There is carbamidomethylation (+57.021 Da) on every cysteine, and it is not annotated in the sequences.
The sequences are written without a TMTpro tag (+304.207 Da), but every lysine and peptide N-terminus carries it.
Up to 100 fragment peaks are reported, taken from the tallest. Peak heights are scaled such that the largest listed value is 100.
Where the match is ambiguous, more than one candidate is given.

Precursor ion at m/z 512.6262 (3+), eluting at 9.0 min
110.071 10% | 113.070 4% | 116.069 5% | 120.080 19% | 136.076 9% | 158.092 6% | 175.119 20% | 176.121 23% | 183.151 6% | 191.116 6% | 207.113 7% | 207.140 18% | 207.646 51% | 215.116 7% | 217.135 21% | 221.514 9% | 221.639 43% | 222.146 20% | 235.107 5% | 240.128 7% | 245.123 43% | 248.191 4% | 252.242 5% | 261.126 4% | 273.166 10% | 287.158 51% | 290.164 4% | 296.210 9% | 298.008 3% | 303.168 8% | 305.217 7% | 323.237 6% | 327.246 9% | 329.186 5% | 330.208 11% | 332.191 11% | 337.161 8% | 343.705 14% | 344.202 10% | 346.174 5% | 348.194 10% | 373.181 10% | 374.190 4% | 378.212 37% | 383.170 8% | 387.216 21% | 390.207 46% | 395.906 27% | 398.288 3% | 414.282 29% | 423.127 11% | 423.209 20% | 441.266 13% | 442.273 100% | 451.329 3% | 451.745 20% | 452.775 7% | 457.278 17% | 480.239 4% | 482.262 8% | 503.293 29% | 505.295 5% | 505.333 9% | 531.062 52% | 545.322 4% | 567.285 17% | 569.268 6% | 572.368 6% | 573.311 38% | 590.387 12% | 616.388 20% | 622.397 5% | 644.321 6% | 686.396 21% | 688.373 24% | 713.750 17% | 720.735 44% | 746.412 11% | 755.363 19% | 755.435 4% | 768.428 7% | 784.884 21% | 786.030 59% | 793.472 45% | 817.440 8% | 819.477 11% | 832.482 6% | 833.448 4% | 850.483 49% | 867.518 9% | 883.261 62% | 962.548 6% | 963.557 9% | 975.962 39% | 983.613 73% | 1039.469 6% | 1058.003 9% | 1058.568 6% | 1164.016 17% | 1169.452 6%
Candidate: HMISFLLGASR
ID confidence: 0.99
PTMs: only the fixed ones
Chemical formula: C63[13C]7H115N17[15N]2O17S
Intensity explained: 38%
Bond coverage: 8 of 10
From protein: Ubiquitin carboxyl-terminal hydrolase 24 (USP24, Q9UPU5)
Position in protein: 2311-2321
Protein's organism: Homo sapiens
Order taken from the database: G8-S10
Matched peaks: imm H (110.071), imm F (120.080), y(1)-NH3 (158.092), y(1) (175.119), b(1)(2+) (221.639), y(2)-NH3 (245.123), b(2)(2+) (287.158), b(3)(2+) (343.705), y(4)-NH3 (373.181), b(4)-H2O(2+) (378.212), b(4)(2+) (387.216), y(4) (390.207), a(1) (414.282), b(1) (442.273), b(5)-H2O(2+) (451.745), y(5) (503.293), a(2) (545.322), b(2) (573.311), y(6) (616.388), b(3) (686.396), y(7)-NH3 (746.412), y(8)-H2O (832.482), y(8)-NH3 (833.448), y(8) (850.483), y(9) (963.557)

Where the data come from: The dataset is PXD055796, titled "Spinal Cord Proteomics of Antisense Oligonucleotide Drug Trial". Sampled organism(s): Homo sapiens. Sample conditions: run type: fraction series; material: spinal cord tissue; extract: high-pH reversed-phase peptide fraction; fraction: 57. Proteins were proteolysed with trypsin. Spectra from Orbitrap Astral, fragmentation method HCD.